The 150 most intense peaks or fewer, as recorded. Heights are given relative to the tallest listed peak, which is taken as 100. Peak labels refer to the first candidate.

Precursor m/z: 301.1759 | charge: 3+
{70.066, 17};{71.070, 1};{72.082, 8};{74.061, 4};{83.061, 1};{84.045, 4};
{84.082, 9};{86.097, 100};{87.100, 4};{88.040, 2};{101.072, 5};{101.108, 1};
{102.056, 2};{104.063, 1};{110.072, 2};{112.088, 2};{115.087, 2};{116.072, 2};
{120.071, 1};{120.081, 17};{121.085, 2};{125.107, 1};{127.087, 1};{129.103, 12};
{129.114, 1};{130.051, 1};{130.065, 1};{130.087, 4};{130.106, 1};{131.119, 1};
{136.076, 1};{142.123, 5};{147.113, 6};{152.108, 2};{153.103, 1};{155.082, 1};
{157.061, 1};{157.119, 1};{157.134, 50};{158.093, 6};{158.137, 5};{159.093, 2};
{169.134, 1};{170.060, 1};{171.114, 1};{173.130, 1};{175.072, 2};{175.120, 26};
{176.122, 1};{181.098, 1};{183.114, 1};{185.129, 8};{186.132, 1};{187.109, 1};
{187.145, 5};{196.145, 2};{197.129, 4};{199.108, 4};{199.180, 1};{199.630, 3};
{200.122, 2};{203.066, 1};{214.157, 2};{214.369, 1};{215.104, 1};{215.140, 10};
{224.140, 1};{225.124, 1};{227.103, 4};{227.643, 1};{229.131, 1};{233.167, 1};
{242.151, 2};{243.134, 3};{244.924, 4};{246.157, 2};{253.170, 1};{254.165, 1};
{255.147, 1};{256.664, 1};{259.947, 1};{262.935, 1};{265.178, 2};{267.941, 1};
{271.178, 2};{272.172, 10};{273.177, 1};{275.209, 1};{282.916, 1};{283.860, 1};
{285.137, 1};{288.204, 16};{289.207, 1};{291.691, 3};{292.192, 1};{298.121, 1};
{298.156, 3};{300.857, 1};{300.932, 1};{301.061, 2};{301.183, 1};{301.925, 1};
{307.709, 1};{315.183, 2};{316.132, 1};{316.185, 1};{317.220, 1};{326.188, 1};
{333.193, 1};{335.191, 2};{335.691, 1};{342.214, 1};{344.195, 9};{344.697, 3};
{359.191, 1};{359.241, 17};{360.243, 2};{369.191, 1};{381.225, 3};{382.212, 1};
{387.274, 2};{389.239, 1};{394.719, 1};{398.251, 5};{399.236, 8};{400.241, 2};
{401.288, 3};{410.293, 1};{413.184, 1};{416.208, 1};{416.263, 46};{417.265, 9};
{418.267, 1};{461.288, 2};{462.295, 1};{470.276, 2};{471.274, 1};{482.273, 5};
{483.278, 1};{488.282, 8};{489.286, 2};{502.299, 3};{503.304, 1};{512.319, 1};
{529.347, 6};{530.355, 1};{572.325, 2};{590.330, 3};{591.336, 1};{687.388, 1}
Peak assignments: y1 +K (147.113); y1^2 (74.061); y2 +K (275.209); y3 +W (461.288); y4 +E (590.330); y5 +P (687.388); y5^2 (344.195); y6^2 +T (394.719); b2 +LT (215.140); y1-H2O (129.103); y1-NH3 (130.087); y4-H2O (572.325); y5-H2O^2 (335.191); b2-H2O (197.129); a2 (187.145); int(PEW) (413.184); immonium P (70.066); immonium E-H2O (84.045); immonium K-NH3 (84.082); immonium L/I (86.097); immonium K (101.108); immonium E (102.056); immonium W (159.093); immonium P 13C (71.070); immonium L/I 13C (87.100); y5-H2O^2 13C (335.691); y5^2 13C (344.697); y3 13C (462.295); y4 13C (591.336)
First choice: LTPEWKK
Probability: 0.98
PTMs: none | Theoretical neutral mass: 900.5069 Da | Precursor mass error: -1.1 ppm | Matched intensity: 35% | Backbone bonds with an ion: 6 of 6 | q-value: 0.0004 | Order not fixed by the main ion series: none

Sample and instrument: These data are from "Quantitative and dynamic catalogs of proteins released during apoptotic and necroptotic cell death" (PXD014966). The sample originates from Homo sapiens. Recorded for this sample: treatment: vehicle (DMSO); time: 7 h; method: label-free. Protease for the digest: trypsin. MS/MS fragmentation: HCD.